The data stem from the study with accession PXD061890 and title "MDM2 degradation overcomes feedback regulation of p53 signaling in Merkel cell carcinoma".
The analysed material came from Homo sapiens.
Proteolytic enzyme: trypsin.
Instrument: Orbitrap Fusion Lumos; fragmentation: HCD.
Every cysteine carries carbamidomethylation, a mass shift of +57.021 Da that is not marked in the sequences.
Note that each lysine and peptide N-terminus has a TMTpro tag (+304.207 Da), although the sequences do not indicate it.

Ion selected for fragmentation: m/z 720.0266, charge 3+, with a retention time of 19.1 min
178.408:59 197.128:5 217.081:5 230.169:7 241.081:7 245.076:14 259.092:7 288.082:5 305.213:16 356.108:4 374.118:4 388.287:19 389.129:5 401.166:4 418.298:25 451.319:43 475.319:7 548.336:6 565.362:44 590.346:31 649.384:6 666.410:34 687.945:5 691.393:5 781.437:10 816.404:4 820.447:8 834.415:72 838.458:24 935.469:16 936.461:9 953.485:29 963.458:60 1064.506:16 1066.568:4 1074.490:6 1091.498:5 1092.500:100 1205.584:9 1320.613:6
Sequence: LGDEDEEIDGDTNK
Match probability: 0.99
PTMs: only the fixed ones; Theoretical neutral mass: 2157.0570 Da; Error: +0.4 ppm; Protein: DNA polymerase alpha catalytic subunit (POLA1, P09884); Protein's organism: Homo sapiens; Neutral mass: 2157.058 Da
Ions assigned: DT internal at 217.081, EE-18 internal at 241.081, DE internal at 245.076, EE internal at 259.092, DGD internal at 288.082, cleaved tag at 305.213, EDE-18 internal at 356.108, EDE internal at 374.118, DGDT internal at 389.129, IDGD internal at 401.166, b1 at 418.298, y1 at 451.319, b2 at 475.319, y2-17 at 548.336, y2 at 565.362, b3 at 590.346, y3-17 at 649.384, y3 at 666.410, y4 at 781.437, b5-18 at 816.404, y5-18 at 820.447, b5 at 834.415, y5 at 838.458, y6-18 at 935.469, y6-17 at 936.461, y6 at 953.485, b6 at 963.458, a7 at 1064.506, y7 at 1066.568, b7-18 at 1074.490, b7 at 1092.500, b8 at 1205.584, b9 at 1320.613